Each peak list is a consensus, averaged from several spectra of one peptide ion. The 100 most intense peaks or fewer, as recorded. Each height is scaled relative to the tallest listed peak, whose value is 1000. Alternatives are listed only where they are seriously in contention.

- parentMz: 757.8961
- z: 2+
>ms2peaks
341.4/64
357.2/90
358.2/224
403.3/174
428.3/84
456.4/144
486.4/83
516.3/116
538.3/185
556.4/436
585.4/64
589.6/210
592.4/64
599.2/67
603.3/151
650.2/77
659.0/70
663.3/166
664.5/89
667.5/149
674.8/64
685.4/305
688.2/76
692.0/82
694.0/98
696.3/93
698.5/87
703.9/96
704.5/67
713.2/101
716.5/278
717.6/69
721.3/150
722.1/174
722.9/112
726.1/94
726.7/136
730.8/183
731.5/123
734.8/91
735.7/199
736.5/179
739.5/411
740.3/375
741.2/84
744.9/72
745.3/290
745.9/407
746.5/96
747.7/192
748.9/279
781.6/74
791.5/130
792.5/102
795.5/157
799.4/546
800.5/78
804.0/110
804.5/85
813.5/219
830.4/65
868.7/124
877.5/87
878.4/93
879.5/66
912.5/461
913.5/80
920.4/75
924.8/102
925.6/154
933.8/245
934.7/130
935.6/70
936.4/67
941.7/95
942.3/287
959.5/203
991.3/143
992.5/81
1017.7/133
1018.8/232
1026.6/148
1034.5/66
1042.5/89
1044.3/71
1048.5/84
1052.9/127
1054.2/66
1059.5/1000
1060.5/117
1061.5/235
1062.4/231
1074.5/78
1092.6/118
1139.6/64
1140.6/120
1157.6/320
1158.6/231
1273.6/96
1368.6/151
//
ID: AGLDVFLNEPTPNK (prob. 99%)
PTMs: none
Elemental formula: C68H107N17O22
Calculated monoisotopic mass: 1513.7777 Da
Intensity explained: 39%
Protein match: Putative 2-hydroxyacid dehydrogenase C1773.17c (SPBC1773.17c, O94574)
Position in protein: 272-285
Taxon: Schizosaccharomyces pombe
Order not fixed by the main ion series: A1-G2, P10-T11, P12-N13
Interpreted peaks:
y9 1059.5
y7 799.4
y8 912.5
y5 556.4
b11 1157.6
y6 685.4
p-18^2 748.9
b7 716.5
y10 1158.6
y3 358.2
b9 959.5
y5-18 538.3
b6 603.3
b13 1368.6
b5 456.4
b11-17 or y10-18 1140.6
y9 iso1 1060.5
y12^2 694.0
y11 1273.6
b4 357.2
y9-17 1042.5
b7-18 698.5
a5 428.3
y8 iso1 913.5
y7 iso1 800.5
b7 iso1 717.6
b8 830.4
b6-18 585.4
b11-18 1139.6

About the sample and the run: The sample derives from Schizosaccharomyces pombe. Peptide fragmentation: CID. Expect fragment mass errors of up to 0.5 m/z.